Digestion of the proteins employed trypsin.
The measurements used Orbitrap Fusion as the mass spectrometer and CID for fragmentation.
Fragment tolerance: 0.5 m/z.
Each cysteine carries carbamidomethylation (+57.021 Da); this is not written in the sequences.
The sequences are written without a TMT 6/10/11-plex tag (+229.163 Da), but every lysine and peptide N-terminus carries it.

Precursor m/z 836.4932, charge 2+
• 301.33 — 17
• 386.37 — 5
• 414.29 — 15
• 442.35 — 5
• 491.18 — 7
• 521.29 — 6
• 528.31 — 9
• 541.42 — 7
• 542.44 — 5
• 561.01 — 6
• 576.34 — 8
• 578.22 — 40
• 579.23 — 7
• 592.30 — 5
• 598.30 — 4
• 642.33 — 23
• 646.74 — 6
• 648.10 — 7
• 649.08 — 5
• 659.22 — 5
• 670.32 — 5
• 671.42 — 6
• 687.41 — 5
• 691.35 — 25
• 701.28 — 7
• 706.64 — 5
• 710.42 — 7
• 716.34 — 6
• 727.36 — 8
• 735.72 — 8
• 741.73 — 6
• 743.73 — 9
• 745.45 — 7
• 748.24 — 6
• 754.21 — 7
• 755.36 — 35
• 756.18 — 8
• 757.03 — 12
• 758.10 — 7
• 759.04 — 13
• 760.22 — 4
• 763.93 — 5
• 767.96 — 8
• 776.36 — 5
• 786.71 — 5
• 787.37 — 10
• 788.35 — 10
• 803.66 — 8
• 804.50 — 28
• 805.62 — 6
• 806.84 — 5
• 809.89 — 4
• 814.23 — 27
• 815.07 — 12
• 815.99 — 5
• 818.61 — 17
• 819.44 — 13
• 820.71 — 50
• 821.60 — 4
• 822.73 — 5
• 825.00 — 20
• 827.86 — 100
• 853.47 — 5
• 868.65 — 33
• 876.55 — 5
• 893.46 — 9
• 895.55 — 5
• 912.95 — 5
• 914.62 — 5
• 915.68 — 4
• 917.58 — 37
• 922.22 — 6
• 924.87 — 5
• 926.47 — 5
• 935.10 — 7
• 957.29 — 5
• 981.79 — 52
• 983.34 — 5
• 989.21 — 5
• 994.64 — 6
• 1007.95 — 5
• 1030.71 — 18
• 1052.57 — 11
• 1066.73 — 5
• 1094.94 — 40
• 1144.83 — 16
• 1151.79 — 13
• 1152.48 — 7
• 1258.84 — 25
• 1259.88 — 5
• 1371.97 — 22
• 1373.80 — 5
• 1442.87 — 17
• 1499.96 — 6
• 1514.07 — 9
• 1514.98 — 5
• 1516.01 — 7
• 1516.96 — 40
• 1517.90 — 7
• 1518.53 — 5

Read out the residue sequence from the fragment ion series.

A precursor at m/z 836.4932 with charge 2+ means a neutral mass of 1670.972 Da.

y series, read from the C-terminus, beginning at water plus a proton (19.018):
y(n) 521.29: +502.27 = a stretch that the mass alone does not identify
y(n) 578.22: +56.93 = G
y(n) 691.35: +113.13 = L/I
y(n) 804.50: +113.15 = L/I
y(n) 917.58: +113.08 = L/I
y(n) 1030.71: +113.13 = L/I
y(n) 1144.83: +114.12 = N
y(n) 1258.84: +114.01 = N
y(n) 1371.97: +113.13 = L/I
Difference between MH+ and the last y ion: 300.01 = A with the terminal +229.16

b series (read from the N-terminus; start 1.007, a proton):
b1 301.33: +300.32 = A with the terminal +229.16
b2 414.29: +112.96 = L/I
b3 528.31: +114.02 = N
b4 642.33: +114.02 = N
b5 755.36: +113.03 = L/I
b6 868.65: +113.29 = L/I
b7 981.79: +113.14 = L/I
b8 1094.94: +113.15 = L/I
b9 1151.79: +56.85 = G
Subtracting water and the last b ion from MH+: 502.18 = a stretch that the mass alone does not identify

From these steps alone: ALNNLLLLG[502.27 Da]. Any L could be I.

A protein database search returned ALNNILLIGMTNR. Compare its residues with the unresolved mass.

- MTNR: calculated 502.232, observed 502.27
The peptide's calculated mass is 1670.970 Da.

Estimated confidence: confident
Ion assignments: 521.29 -> y4; 578.22 -> y5; 691.35 -> y6; 804.50 -> y7; 917.58 -> y8; 1030.71 -> y9; 1144.83 -> y10; 1258.84 -> y11; 1371.97 -> y12; 301.33 -> b1; 414.29 -> b2; 528.31 -> b3; 642.33 -> b4; 755.36 -> b5; 868.65 -> b6; 981.79 -> b7; 1094.94 -> b8; 1151.79 -> b9; 386.37 -> a2; 727.36 -> a5; 827.86 -> p-18(2+); 579.23 -> y5 M+1; 756.18 -> b5 M+1; 805.62 -> y7 M+1; 1259.88 -> y11 M+1